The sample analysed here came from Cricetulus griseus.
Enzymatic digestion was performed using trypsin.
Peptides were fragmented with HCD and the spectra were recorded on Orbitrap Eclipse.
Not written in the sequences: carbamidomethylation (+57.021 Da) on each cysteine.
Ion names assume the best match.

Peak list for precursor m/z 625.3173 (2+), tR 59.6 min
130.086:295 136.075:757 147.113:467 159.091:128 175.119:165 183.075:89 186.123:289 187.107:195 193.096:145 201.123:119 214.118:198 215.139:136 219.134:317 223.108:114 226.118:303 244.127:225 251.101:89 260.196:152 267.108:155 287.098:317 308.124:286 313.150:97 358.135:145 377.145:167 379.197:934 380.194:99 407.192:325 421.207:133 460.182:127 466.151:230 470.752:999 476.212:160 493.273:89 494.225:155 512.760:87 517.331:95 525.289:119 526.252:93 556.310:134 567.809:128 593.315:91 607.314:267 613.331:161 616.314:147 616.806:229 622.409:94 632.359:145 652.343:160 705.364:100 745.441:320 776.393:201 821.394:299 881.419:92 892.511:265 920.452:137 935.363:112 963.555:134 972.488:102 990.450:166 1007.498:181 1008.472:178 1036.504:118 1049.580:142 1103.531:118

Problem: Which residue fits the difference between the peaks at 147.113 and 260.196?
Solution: Measured gap 113.083 versus residue mass 113.084: a match to leucine or isoleucine (L/I).

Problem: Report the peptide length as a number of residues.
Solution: 11 residues.

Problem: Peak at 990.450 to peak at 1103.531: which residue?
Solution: The spacing comes out at 113.081. That corresponds to leucine or isoleucine (L/I), residue mass 113.084.

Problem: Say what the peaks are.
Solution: 147.113 y1+, 260.196 y2+, 517.331 y4+, 632.359 y5+, 745.441 y6+, 892.511 y7+, 963.555 y8+, 567.809 y10++, 287.098 b3+, 358.135 b4+, 990.450 b9+, 1103.531 b10+, 130.086 y1-NH3+, 616.314 p-H2O++, 616.806 p-NH3++

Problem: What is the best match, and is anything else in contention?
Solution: DGNAFLDKELK (prob. 0.90)

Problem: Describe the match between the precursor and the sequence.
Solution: Taking 625.3248 as the calculated m/z, the error equals -12.0 ppm.